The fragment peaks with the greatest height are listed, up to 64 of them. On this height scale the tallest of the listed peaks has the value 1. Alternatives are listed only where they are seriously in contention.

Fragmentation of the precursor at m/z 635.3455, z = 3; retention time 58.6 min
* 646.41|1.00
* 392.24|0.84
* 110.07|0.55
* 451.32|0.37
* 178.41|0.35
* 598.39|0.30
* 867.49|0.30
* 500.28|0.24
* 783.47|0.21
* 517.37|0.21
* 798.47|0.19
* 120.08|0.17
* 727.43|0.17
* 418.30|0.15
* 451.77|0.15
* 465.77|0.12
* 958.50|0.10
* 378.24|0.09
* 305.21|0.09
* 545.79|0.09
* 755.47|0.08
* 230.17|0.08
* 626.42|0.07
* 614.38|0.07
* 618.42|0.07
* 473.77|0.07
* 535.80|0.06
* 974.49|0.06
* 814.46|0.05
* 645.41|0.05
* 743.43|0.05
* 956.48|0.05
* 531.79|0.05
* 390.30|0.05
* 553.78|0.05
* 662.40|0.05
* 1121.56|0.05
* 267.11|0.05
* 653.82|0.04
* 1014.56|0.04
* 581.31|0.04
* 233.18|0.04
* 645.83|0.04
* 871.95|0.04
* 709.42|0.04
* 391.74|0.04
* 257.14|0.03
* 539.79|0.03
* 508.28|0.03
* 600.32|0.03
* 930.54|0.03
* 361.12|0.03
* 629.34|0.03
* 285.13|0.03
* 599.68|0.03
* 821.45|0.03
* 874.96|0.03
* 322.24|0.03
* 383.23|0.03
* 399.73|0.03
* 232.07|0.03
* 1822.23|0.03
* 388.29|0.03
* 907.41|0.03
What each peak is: no ion series assigned
Sequence: no confident match
Measured neutral mass: 1903.015 Da

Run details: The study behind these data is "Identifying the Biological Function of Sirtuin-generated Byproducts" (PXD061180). The material is from Homo sapiens. The proteins had been digested by trypsin. Setup: Orbitrap Fusion Lumos, HCD.